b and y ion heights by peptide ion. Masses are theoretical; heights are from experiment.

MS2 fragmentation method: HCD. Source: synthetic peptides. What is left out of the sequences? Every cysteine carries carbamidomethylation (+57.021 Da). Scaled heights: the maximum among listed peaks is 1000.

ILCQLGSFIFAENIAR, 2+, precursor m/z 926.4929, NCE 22
175.1190 : 70 "y1+" | 227.1754 : 40 "b2+" | 246.1561 : 110 "y2+" | 359.2401 : 40 "y3+" | 387.2061 : 200 "b3+" |
473.2831 : 160 "y4+" | 515.2646 : 310 "b4+" | 602.3256 : 170 "y5+" | 628.3487 : 560 "b5+" | 673.3628 : 320 "y6+" |
685.3702 : 130 "b6+" | 733.3936 : 50 "y13++" | 772.4022 : 120 "b7+" | 813.4089 : 750 "y14++" | 820.4312 : 600 "y7+" |
869.9509 : 100 "y15++" | 919.4706 : 230 "b8+" | 933.5153 : 450 "y8+" | 1032.5547 : 240 "b9+" | 1080.5836 : 280 "y9+" |
1167.6157 : 220 "y10+" | 1179.6230 : 110 "b10+" | 1224.6372 : 1000 "y11+" | 1250.6602 : 70 "b11+" | 1337.7212 : 240 "y12+" |
1379.7028 : 60 "b12+" | 1465.7798 : 110 "y13+" | 1606.8298 : 20 "b14+" | 1625.8104 : 20 "y14+"

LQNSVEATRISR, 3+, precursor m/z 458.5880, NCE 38
175.1190 : 240 "y1+" | 242.1499 : 140 "b2+" | 262.1510 : 70 "y2+" | 266.1717 : 10 "y4++" | 316.6956 : 20 "y5++" |
352.2141 : 240 "y6++" | 356.1928 : 10 "b3+" | 375.2350 : 70 "y3+" | 416.7354 : 230 "y7++" | 466.2696 : 150 "y8++" |
509.7856 : 360 "y9++" | 566.8071 : 1000 "y10++" | 630.8364 : 260 "y11++" | 632.3839 : 10 "y5+" | 703.4210 : 20 "y6+" |
832.4636 : 50 "y7+" | 931.5320 : 30 "y8+"

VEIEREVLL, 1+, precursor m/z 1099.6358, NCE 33
229.1183 : 200 "b2+" | 342.2024 : 150 "b3+" | 471.2449 : 80 "b4+" | 627.3461 : 390 "b5+" | 629.3981 : 600 "y5+" |
756.3887 : 250 "b6+" | 758.4407 : 110 "y6+" | 855.4570 : 180 "b7+" | 871.5247 : 1000 "y7+" | 968.5411 : 550 "b8+"

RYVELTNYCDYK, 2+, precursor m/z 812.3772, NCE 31
147.1128 : 380 "y1+" | 310.1761 : 1000 "y2+" | 320.1717 : 30 "b2+" | 419.2401 : 90 "b3+" | 425.2031 : 160 "y3+" |
520.2640 : 60 "b8++" | 548.2827 : 200 "b4+" | 585.2337 : 180 "y4+" | 661.3668 : 200 "b5+" | 748.2971 : 100 "y5+" |
762.4145 : 150 "b6+" | 862.3400 : 100 "y6+" | 876.4574 : 350 "b7+" | 963.3876 : 70 "y7+" | 1039.5208 : 220 "b8+" |
1076.4717 : 30 "y8+" | 1199.5514 : 110 "b9+" | 1205.5143 : 20 "y9+" | 1314.5784 : 940 "b10+" | 1467.6461 : 30 "y11+" |
1477.6416 : 120 "b11+"

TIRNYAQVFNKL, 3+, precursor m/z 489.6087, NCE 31
132.1019 : 100 "y1+" | 215.1390 : 170 "b2+" | 243.1452 : 380 "b4++" | 260.1969 : 510 "y2+" | 261.1577 : 150 "y4++" |
324.6768 : 240 "b5++" | 360.1954 : 270 "b6++" | 371.2401 : 80 "b3+" | 374.2398 : 440 "y3+" | 374.7213 : 30 "y6++" |
424.2247 : 150 "b7++" | 473.7589 : 40 "b8++" | 485.2831 : 400 "b4+" | 521.3082 : 910 "y4+" | 547.2931 : 50 "b9++" |
620.3766 : 740 "y5+" | 626.8435 : 150 "y10++" | 648.3464 : 850 "b5+" | 668.3621 : 80 "b11++" | 683.3855 : 20 "y11++" |
719.3835 : 1000 "b6+" | 748.4352 : 290 "y6+" | 819.4723 : 130 "y7+" | 847.4421 : 710 "b7+" | 946.5105 : 70 "b8+"

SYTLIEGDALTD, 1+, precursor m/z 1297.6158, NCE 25
251.1026 : 30 "b2+" | 348.1765 : 20 "y3+" | 352.1503 : 120 "b3+" | 465.2344 : 340 "b4+" | 578.3184 : 330 "b5+" |
591.2620 : 50 "y6+" | 707.3610 : 230 "b6+" | 720.3046 : 310 "y7+" | 764.3825 : 70 "b7+" | 833.3887 : 180 "y8+" |
879.4094 : 330 "b8+" | 946.4728 : 50 "y9+" | 950.4465 : 1000 "b9+" | 1047.5204 : 50 "y10+" | 1063.5306 : 460 "b10+" |
1164.5782 : 310 "b11+"

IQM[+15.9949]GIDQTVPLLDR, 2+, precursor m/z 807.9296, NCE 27
175.1190 : 70 "y1+" | 242.1499 : 230 "b2+" | 290.1459 : 110 "y2+" | 389.1853 : 80 "b3+" | 403.2299 : 70 "y3+" |
446.2068 : 90 "b4+" | 516.3140 : 20 "y4+" | 559.2908 : 90 "b5+" | 613.3668 : 1000 "y5+" | 674.3178 : 50 "b6+" |
687.3583 : 170 "y12++" | 712.4352 : 140 "y6+" | 751.3876 : 70 "y13++" | 802.3763 : 30 "b7+" | 813.4828 : 160 "y7+" |
903.4241 : 30 "b8+" | 941.5414 : 140 "y8+" | 1002.4924 : 70 "b9+" | 1056.5684 : 390 "y9+" | 1169.6525 : 50 "y10+" |
1226.6740 : 220 "y11+" | 1373.7094 : 170 "y12+"

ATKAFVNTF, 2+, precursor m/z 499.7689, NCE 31
166.0863 : 1000 "y1+" | 173.0921 : 290 "b2+" | 267.1339 : 670 "y2+" | 301.1870 : 90 "b3+" | 366.7056 : 60 "b7++" |
372.2242 : 280 "b4+" | 381.1768 : 70 "y3+" | 417.2294 : 80 "b8++" | 519.2925 : 340 "b5+" | 618.3610 : 350 "b6+" |
732.4039 : 320 "b7+" | 826.4457 : 150 "y7+" | 833.4516 : 160 "b8+" | 927.4935 : 50 "y8+"